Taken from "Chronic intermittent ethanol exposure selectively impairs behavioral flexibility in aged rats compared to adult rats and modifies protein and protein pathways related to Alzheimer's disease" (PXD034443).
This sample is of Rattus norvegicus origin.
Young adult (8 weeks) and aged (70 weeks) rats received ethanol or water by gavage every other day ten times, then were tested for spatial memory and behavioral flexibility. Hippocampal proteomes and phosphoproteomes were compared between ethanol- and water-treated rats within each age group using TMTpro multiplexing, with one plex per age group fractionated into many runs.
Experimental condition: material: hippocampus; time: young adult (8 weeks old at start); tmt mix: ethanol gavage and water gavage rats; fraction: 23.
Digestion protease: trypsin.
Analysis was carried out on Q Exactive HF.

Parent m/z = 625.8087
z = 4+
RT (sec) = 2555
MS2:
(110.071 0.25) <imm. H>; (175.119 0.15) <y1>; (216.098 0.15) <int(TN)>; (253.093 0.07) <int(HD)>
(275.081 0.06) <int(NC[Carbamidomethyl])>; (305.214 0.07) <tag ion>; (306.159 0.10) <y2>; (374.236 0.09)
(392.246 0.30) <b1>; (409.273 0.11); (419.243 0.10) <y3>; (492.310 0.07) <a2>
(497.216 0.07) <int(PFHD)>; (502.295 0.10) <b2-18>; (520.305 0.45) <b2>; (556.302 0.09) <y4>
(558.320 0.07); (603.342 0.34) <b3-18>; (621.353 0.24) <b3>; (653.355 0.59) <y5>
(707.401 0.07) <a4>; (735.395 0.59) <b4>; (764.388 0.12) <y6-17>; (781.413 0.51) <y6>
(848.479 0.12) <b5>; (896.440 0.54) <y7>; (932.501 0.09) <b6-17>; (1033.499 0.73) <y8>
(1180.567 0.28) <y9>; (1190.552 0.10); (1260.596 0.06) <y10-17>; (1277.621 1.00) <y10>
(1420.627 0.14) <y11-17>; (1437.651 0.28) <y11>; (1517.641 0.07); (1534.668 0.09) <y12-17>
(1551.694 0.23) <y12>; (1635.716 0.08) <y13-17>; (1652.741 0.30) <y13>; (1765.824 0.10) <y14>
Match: [TMTpro]-SQTNLTNC[Carbamidomethyl]PFHDQPHLMR
Probability correct: 0.99
Other contenders: none
Calculated monoisotopic mass: 2499.2072 Da; Mass error: -0.6 ppm; Share of listed intensity explained: 95%; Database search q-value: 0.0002; Species: Rattus norvegicus; Neutral mass: 2499.206 Da; Stretches of unproven order: none